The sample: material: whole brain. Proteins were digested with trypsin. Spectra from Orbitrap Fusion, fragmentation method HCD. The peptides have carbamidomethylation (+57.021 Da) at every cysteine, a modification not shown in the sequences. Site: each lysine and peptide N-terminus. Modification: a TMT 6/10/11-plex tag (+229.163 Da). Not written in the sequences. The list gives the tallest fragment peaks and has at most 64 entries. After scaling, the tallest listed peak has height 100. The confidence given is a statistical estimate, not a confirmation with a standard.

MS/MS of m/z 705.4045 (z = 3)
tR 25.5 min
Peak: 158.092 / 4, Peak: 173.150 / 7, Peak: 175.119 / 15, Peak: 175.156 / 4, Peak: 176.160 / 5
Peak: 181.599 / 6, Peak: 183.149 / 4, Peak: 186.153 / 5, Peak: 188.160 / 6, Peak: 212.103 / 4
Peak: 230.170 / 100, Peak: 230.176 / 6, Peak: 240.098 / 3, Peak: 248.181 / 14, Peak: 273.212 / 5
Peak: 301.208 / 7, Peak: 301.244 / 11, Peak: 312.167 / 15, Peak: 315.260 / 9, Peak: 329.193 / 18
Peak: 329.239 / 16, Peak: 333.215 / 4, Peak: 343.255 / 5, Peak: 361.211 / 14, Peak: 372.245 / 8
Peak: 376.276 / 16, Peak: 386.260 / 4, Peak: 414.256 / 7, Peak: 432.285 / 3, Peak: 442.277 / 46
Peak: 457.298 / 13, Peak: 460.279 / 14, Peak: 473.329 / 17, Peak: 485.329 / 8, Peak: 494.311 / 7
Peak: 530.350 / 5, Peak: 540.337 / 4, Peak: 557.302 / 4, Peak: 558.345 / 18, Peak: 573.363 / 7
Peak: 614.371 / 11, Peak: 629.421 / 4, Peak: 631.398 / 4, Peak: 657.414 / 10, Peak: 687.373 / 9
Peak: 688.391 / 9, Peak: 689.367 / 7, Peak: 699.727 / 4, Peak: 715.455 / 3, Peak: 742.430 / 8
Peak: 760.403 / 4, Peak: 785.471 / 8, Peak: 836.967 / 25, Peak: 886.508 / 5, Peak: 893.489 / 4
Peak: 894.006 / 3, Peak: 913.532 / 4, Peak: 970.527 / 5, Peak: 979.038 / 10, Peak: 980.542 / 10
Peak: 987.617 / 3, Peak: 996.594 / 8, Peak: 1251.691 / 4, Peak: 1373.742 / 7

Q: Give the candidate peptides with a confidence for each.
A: VQTVQQASKEDIPGR
Confidence: 0.99

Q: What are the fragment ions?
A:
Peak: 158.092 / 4 y1-NH3, Peak: 173.150 / 7 n/a, Peak: 175.119 / 15 y1, Peak: 175.156 / 4 n/a, Peak: 176.160 / 5 n/a
Peak: 181.599 / 6 n/a, Peak: 183.149 / 4 n/a, Peak: 186.153 / 5 n/a, Peak: 188.160 / 6 n/a, Peak: 212.103 / 4 n/a
Peak: 230.170 / 100 tag ion, Peak: 230.176 / 6 n/a, Peak: 240.098 / 3 n/a, Peak: 248.181 / 14 n/a, Peak: 273.212 / 5 n/a
Peak: 301.208 / 7 n/a, Peak: 301.244 / 11 a1, Peak: 312.167 / 15 y3-NH3, Peak: 315.260 / 9 n/a, Peak: 329.193 / 18 y3
Peak: 329.239 / 16 b1, Peak: 333.215 / 4 n/a, Peak: 343.255 / 5 n/a, Peak: 361.211 / 14 n/a, Peak: 372.245 / 8 n/a
Peak: 376.276 / 16 n/a, Peak: 386.260 / 4 n/a, Peak: 414.256 / 7 n/a, Peak: 432.285 / 3 n/a, Peak: 442.277 / 46 y4
Peak: 457.298 / 13 b2, Peak: 460.279 / 14 n/a, Peak: 473.329 / 17 n/a, Peak: 485.329 / 8 n/a, Peak: 494.311 / 7 n/a
Peak: 530.350 / 5 a3, Peak: 540.337 / 4 b3-H2O, Peak: 557.302 / 4 y5, Peak: 558.345 / 18 b3, Peak: 573.363 / 7 n/a
Peak: 614.371 / 11 n/a, Peak: 629.421 / 4 a4, Peak: 631.398 / 4 n/a, Peak: 657.414 / 10 b4, Peak: 687.373 / 9 n/a
Peak: 688.391 / 9 n/a, Peak: 689.367 / 7 internal-SKED, Peak: 699.727 / 4 precursor-NH3+++, Peak: 715.455 / 3 n/a, Peak: 742.430 / 8 n/a
Peak: 760.403 / 4 n/a, Peak: 785.471 / 8 b5, Peak: 836.967 / 25 b11++, Peak: 886.508 / 5 n/a, Peak: 893.489 / 4 y14++
Peak: 894.006 / 3 n/a, Peak: 913.532 / 4 b6, Peak: 970.527 / 5 n/a, Peak: 979.038 / 10 n/a, Peak: 980.542 / 10 n/a
Peak: 987.617 / 3 n/a, Peak: 996.594 / 8 n/a, Peak: 1251.691 / 4 n/a, Peak: 1373.742 / 7 n/a
Another precursor seems to contribute: AALEQPCEGSLTRPK, 3+, precursor 705.73. Ions: 372.245 b2; 376.276 y1; 473.329 y2; 485.329 b3; 614.371 b4; 742.430 b5; 987.617 y7; 1373.742 y10